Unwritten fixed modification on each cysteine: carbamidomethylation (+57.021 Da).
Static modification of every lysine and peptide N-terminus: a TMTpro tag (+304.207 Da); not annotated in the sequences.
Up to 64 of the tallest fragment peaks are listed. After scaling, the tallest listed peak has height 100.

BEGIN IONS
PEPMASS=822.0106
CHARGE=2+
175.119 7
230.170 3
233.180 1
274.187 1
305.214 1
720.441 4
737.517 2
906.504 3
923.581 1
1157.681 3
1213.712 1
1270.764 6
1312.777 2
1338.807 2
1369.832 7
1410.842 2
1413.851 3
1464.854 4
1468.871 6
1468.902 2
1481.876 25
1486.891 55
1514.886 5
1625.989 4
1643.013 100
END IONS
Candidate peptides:
1. KGESFLVVR 90%
PTMs: only the fixed ones; Elemental formula: C63[13C]14H129N15[15N]4O19; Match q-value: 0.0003; From protein: Titin (TTN, A0A9F5I8Y1); Protein positions: 14057-14065
Fragment assignments: 175.119 (y1), 274.187 (y2), 305.214 (tag ion), 720.441 (y6), 737.517 (b1), 906.504 (y8), 923.581 (b3), 1157.681 (b5), 1270.764 (b6), 1369.832 (b7), 1468.902 (b8), 1643.013 (prec)

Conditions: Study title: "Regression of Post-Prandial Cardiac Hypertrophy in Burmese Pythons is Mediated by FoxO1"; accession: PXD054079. Biological source: Python bivittatus. Sample conditions: material: heart ventricle tissue; mixed: pooled feeding timepoints (TMT multiplex). The protein sample was treated with trypsin for digestion. Analysis was carried out on Q Exactive HF-X. These are deconvoluted peaks, so an ion of higher charge, the precursor included, can appear at its 1+ m/z.